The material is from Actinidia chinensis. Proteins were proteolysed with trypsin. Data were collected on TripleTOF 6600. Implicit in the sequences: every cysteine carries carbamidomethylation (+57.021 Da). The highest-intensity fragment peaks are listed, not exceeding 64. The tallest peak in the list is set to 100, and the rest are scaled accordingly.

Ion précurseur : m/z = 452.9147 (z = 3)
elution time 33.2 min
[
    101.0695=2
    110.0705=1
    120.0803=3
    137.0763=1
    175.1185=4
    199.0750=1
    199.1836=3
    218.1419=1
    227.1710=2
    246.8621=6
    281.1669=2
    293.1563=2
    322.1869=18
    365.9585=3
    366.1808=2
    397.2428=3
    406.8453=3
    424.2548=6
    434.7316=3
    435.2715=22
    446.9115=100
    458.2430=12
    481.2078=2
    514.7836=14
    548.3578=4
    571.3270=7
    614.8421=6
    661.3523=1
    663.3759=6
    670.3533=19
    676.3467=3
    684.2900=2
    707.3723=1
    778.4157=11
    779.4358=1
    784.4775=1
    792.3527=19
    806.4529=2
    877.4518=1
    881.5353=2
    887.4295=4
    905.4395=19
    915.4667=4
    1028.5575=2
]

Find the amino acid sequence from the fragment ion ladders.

Precursor record: m/z 452.9147 | charge 3+ | neutral mass 1355.722 Da.

For the y series, read from the C-terminus and start from water plus a proton (19.018):
y1 175.1185: +156.1007 = R
y2 322.1869: +147.0684 = F
y3 435.2715: +113.0846 = L/I
y4 548.3578: +113.0863 = L/I
y5 663.3759: +115.0181 = D
y6 778.4157: +115.0398 = D
y7 915.4667: +137.0510 = H
y8 1028.5575: +113.0908 = L/I
Taking the last y ion from MH+ leaves 328.17 = an open gap

These singly charged ions give only part of the sequence: [328.17]LHDDLLFR. L = Leu or Ile.

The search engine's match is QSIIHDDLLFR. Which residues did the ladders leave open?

The gap of 328.17 is QSI, calculated 328.175.
The peptide's calculated mass is 1355.720 Da.

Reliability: confident
Identified fragments: 175.12 [y1], 322.19 [y2], 435.27 [y3], 218.14 [y3(2+)], 548.36 [y4], 663.38 [y5], 778.42 [y6], 915.47 [y7], 458.24 [y7(2+)], 1028.56 [y8], 514.78 [y8(2+)], 571.33 [y9(2+)], 614.84 [y10(2+)], 199.08 [b2-NH3], 424.25 [b4-H2O], 676.35 [b6-H2O], 792.35 [b7-NH3], 905.44 [b8-NH3], 101.07 [a1], 446.91 [parent-H2O(3+)], 366.18 [internal IHD], 481.21 [internal IHDD], 110.07 [imm(H)], 120.08 [imm(F)]